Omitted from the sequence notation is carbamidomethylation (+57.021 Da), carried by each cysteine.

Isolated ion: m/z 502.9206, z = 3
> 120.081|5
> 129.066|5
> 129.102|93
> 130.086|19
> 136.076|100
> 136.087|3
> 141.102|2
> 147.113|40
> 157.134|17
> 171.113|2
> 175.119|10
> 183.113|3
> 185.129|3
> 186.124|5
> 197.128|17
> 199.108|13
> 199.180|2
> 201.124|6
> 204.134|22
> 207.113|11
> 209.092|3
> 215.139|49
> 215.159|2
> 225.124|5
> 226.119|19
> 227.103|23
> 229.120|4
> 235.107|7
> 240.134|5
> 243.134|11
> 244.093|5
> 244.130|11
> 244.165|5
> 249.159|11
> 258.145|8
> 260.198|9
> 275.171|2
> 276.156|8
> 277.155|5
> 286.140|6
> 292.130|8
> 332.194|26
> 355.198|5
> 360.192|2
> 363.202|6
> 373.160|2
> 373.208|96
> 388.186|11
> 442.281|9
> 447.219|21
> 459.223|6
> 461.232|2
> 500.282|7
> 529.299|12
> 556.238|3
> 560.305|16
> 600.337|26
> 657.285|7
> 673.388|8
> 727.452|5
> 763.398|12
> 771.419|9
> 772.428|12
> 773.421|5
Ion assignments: {"147.11": "y1", "204.13": "y2", "275.17": "y3", "332.19": "y4", "447.22": "y5", "560.31": "y6", "673.39": "y7", "229.12": "b2", "129.10": "y1-H2O", "130.09": "y1-NH3", "186.12": "y2-H2O", "258.15": "y3-NH3", "201.12": "a2"}
Best hit: IDKDNTM[Oxidation]IIDGAGK (confident)
Molecular formula: C62H107N17O24S | Share of listed intensity explained: 30% | Bond coverage: 8 of 13 | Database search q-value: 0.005

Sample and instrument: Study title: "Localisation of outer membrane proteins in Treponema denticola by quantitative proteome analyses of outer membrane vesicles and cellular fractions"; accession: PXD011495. The specimen is from Treponema denticola ATCC 35405. Sample conditions: strain: ATCC 35405. The enzyme used for digestion was trypsin. Instrument and fragmentation method: Q Exactive, HCD.